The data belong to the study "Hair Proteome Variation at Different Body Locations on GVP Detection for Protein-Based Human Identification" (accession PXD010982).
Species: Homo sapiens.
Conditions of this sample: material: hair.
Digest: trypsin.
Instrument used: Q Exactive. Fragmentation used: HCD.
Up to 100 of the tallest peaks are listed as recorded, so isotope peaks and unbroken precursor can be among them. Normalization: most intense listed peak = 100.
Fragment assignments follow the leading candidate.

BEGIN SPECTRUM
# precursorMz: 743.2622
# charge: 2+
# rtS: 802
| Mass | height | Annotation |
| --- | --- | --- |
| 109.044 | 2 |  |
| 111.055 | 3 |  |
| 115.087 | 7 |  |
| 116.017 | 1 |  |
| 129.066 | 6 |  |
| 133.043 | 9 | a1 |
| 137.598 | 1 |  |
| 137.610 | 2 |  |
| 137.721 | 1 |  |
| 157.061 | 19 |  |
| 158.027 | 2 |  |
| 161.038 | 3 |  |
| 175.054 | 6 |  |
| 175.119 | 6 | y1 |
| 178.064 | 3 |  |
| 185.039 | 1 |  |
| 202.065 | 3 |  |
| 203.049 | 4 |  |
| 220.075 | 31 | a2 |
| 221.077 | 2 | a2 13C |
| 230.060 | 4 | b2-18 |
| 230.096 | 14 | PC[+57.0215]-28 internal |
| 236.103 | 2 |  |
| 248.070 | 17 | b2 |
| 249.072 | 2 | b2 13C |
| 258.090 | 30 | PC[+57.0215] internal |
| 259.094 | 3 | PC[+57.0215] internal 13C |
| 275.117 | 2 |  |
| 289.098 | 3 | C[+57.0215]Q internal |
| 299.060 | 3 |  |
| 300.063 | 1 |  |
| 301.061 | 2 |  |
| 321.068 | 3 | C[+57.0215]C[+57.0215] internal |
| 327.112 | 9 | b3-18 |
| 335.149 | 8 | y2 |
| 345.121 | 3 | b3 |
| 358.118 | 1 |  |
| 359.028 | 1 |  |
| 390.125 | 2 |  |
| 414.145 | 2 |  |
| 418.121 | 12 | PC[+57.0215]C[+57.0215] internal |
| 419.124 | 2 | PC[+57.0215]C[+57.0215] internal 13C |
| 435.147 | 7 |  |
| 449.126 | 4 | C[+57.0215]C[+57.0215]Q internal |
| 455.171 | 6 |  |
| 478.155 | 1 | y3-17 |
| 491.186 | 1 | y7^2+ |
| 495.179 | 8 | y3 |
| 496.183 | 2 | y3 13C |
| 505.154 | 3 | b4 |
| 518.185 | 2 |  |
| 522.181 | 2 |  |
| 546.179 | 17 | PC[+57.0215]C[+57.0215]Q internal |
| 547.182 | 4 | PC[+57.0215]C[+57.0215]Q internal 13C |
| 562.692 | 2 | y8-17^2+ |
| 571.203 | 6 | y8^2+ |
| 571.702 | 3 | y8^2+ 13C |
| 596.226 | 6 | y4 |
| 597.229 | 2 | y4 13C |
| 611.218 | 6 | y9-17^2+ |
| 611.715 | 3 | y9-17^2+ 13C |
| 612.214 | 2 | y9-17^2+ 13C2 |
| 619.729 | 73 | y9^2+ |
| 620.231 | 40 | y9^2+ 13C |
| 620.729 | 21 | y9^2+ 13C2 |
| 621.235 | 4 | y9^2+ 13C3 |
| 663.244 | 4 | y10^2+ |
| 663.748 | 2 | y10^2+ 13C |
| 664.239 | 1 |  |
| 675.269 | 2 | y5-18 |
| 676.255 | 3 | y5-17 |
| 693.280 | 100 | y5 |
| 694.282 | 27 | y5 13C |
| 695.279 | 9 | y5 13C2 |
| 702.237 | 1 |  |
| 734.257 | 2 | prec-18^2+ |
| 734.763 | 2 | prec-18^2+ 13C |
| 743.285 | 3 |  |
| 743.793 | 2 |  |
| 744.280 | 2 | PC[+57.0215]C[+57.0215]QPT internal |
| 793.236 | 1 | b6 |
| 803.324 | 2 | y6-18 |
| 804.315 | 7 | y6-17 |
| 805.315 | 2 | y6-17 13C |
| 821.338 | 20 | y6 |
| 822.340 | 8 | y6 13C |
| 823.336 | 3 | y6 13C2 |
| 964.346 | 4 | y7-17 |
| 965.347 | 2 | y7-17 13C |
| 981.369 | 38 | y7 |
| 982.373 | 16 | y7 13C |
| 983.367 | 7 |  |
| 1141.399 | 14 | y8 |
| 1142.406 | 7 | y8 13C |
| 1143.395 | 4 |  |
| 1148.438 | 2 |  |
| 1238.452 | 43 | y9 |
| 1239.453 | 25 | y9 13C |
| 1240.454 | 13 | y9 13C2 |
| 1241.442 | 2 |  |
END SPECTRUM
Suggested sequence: C[+57.0215]SPC[+57.0215]C[+57.0215]QPTC[+57.0215]C[+57.0215]R (confident, 99%)
PTMs: carbamidomethylation on C1, carbamidomethylation on C4, carbamidomethylation on C5, carbamidomethylation on C9 and carbamidomethylation on C10; Monoisotopic mass: 1484.5087 Da; Explained intensity: 86%; Termini: one end was not made by the enzyme